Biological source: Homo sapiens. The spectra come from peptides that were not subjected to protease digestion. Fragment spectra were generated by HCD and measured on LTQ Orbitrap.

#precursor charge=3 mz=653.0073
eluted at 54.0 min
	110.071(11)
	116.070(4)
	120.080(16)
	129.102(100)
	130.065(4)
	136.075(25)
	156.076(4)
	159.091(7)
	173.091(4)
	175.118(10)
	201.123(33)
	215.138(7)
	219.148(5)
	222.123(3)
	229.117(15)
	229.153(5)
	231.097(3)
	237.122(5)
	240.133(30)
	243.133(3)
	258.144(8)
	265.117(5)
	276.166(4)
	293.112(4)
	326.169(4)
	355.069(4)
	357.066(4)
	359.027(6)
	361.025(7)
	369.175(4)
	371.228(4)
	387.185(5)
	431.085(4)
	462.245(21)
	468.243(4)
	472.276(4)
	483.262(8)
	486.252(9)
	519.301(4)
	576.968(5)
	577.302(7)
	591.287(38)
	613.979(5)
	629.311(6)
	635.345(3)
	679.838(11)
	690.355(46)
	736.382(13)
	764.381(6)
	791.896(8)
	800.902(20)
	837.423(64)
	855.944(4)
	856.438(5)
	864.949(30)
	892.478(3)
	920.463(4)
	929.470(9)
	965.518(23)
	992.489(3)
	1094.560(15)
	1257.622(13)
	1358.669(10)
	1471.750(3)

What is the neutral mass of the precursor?
(m/z − 1.00728) × 3 = 1956.000 Da.

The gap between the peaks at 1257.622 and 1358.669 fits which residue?
Gap 101.047: threonine (T), residue mass 101.048.

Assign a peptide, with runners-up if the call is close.
VEKELTYEKFVEWTR
Certainty: high

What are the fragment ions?
175.12: y1, 276.17: y2, 462.25: y3, 591.29: y4, 690.36: y5, 837.42: y6, 965.52: y7, 483.26: y7²⁺, 1094.56: y8, 1257.62: y9, 629.31: y9²⁺, 1358.67: y10, 679.84: y10²⁺, 1471.75: y11, 736.38: y11²⁺, 800.90: y12²⁺, 864.95: y13²⁺, 576.97: y13³⁺, 929.47: y14²⁺, 229.12: b2, 486.25: b4, 992.49: b8, 791.90: y12-H2O²⁺, 855.94: y13-H2O²⁺, 856.44: y13-NH3²⁺, 920.46: y14-H2O²⁺, 468.24: b4-H2O, 201.12: a2, 215.14: LT internal, 237.12: TY-CO internal, 240.13: EK-H2O internal, 243.13: EL internal, 258.14: EK internal, 265.12: TY internal, 293.11: YE internal, 369.18: EKE-H2O internal, 371.23: KEL internal, 387.19: EKE internal, 472.28: KELT internal, 120.08: imm(F), 136.08: imm(Y), 159.09: imm(W), 577.30: y13³⁺ iso1